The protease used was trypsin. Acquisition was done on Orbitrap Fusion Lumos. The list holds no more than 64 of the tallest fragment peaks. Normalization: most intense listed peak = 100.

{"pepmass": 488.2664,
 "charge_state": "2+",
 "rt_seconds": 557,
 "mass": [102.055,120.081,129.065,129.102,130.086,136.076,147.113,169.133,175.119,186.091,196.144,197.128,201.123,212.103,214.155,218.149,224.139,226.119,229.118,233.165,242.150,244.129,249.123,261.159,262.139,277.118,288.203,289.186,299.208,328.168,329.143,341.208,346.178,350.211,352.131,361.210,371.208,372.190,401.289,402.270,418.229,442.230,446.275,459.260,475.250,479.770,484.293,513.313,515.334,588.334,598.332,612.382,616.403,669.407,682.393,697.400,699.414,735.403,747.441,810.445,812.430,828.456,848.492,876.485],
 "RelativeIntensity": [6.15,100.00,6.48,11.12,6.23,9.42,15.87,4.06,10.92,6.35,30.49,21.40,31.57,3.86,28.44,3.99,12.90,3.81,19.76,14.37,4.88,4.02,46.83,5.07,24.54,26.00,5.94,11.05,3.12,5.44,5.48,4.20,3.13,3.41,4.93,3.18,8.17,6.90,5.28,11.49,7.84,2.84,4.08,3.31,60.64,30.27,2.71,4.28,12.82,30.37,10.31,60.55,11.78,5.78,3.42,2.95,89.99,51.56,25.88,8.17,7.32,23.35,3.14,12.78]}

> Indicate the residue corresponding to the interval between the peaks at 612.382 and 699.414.
Between the peaks lies a gap of 87.032, matching serine (S), for which the residue mass is 87.032.

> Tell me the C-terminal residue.
Arginine, i.e. R.

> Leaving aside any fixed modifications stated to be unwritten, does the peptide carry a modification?
No, there is none to report.

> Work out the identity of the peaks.
175.119,y1 +R
288.203,y2 +L
401.289,y3 +I
515.334,y4 +N
612.382,y5 +P
699.414,y6 +S
350.211,y6++
828.456,y7 +E
277.118,b2 +FE
682.393,y6-NH3
341.208,y6-H2O++
810.445,y7-H2O
249.123,a2
102.055,immonium E
120.081,immonium F

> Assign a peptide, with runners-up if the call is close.
FESPNILR - 0.99